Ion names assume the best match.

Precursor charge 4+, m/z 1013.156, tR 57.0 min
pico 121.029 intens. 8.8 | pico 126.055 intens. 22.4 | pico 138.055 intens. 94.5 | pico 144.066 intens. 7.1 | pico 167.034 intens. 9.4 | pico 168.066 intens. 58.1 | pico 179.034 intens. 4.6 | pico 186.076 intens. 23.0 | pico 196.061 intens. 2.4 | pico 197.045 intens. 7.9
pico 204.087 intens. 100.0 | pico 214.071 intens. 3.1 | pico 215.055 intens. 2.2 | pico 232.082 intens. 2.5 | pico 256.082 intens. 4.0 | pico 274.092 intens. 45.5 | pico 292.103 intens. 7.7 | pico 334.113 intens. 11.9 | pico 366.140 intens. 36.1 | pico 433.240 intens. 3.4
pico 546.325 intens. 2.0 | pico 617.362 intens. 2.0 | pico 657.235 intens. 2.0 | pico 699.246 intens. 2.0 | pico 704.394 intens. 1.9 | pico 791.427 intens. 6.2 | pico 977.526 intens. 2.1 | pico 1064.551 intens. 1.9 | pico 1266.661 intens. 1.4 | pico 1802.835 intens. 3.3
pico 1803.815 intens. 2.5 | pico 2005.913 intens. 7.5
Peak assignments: ox HexNAc fragment = 138.055 | ox HexNAc fragment = 144.066 | ox HexNAc-2H2O = 168.066 | ox HexNAc-H2O = 186.076 | ox HexNAc = 204.087 | ox NeuAc-H2O = 274.092 | ox NeuAc = 292.103 | ox HexHexNAc = 366.140 | y4+ = 433.240 | y5+ = 546.325 | y6+ = 617.362 | ox HexHexNAcNeuAc = 657.235 | y7+ = 704.394 | y8+ = 791.427 | y10+ = 977.526 | y11+ = 1064.551 | y13+ = 1266.661 | Y0+ = 1802.835 | Y1+ = 2005.913
Potential peptides:
* DFN[Glycan:HexNAc5Hex4NeuAc2]C[Carbamidomethyl]TTSSVSSALANTK at M+1 (probable, 90%)
Elemental formula: C159H258N28O91S
Cleavages seen: 8 of 16
Taxon: Equus caballus
Residues whose order the peaks leave open: D1-C4, S8-V9, A14-K17

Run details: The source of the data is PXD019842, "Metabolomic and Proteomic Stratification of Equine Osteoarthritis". The origin of the sample is Equus caballus. The sample: material: synovial fluid; extract: ProteoMiner depleted. Proteins were digested with trypsin. Instrument = Q Exactive.